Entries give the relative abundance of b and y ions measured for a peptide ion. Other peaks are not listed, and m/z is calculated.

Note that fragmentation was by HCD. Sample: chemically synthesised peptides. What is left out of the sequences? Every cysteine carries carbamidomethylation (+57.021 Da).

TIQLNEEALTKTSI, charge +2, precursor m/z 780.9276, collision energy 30
132.102	76	y1
215.139	754	b2
219.134	275	y2
320.182	156	y3
343.198	999	b3
448.277	579	y4
456.282	143	b4
549.324	584	y5
553.290	223	y10^2
570.325	40	b5
609.832	53	y11^2
662.408	242	y6
699.367	93	b6
733.445	320	y7
862.488	267	y8
899.447	128	b8
991.531	191	y9
1012.531	50	b9
1105.573	425	y10
1113.579	34	b10
1218.658	309	y11
1342.721	52	b12
1346.716	201	y12

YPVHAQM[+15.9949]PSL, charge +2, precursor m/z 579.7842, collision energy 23
110.071	3	imm H
132.102	17	y1
219.134	28	y2
261.123	31	b2
316.187	828	y3
348.677	14	b6^2
360.192	23	b3
422.195	212	b7^2
449.726	5	y8^2
463.222	87	y4
470.721	62	b8^2
497.251	40	b4
498.253	75	y9^2
514.237	489	b9^2
568.288	35	b5
591.281	10	y5
662.318	11	y6
696.346	151	b6
799.377	44	y7
843.382	999	b7
898.445	28	y8
995.498	30	y9
1027.467	35	b9

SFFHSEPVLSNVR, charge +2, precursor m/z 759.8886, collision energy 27
175.119	52	y1
235.108	126	b2
475.262	68	y4
519.235	340	b4
569.304	999	y10^2
606.267	180	b5
642.838	470	y11^2
716.373	61	y12^2
735.310	299	b6
784.468	931	y7
913.510	374	y8
1000.542	933	y9
1137.601	280	y10

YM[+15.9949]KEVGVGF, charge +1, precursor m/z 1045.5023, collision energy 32
311.106	562	b2
439.201	221	b3
478.266	144	y5
568.244	999	b4
667.312	599	b5
724.333	328	b6
735.404	483	y7
823.402	380	b7

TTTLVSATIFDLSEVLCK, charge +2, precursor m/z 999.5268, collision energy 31
147.113	822	y1
203.103	101	b2
304.150	346	b3
307.143	799	y2
417.234	398	b4
420.228	513	y3
516.303	129	b5
519.296	429	y4
648.339	259	y5
698.363	403	y12^2
735.371	437	y6
775.420	211	b8
848.455	392	y7
963.482	321	y8
1110.550	741	y9
1223.634	999	y10
1324.682	420	y11
1395.719	348	y12
1482.751	809	y13
1581.819	205	y14